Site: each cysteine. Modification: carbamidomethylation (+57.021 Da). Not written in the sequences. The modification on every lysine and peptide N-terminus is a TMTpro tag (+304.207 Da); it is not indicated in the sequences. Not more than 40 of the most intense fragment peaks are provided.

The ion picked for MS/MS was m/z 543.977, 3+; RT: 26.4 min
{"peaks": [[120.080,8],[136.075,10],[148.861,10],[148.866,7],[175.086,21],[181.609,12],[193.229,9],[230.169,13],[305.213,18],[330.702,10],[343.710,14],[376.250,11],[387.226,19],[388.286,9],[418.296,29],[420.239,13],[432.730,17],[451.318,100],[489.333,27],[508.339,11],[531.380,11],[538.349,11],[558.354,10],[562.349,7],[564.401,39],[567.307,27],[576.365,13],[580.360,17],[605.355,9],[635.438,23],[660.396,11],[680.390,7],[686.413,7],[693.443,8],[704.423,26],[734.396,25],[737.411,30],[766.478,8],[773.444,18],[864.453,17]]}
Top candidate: LASQCMALK
Match confidence: 0.90
Close rivals: n/a
Elemental formula: C58[13C]14H126N14[15N]4O19S2; Intensity explained: 46%; Bond coverage: 8 of 8; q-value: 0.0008; Source protein: Zinc finger ZZ-type and EF-hand domain-containing protein 1 (ZZEF1, O43149); Position in protein: 1217-1225; Protein's organism: Homo sapiens; Observed mass: 1628.909 Da; Residues the ladder does not order: none
Ion assignments: 305.21 = whole tag, 418.30 = b1, 451.32 = y1, 489.33 = b2, 558.35 = b3-H2O, 564.40 = y2, 576.37 = b3, 635.44 = y3, 686.41 = b4-H2O, 704.42 = b4, 766.48 = y4, 864.45 = b5

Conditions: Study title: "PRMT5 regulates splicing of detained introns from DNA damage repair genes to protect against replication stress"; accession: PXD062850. Material from Homo sapiens was analysed. Experimental condition: material: Merkel cell carcinoma cells. Proteins were digested with trypsin. Mass spectrometer Orbitrap Eclipse, fragmentation HCD.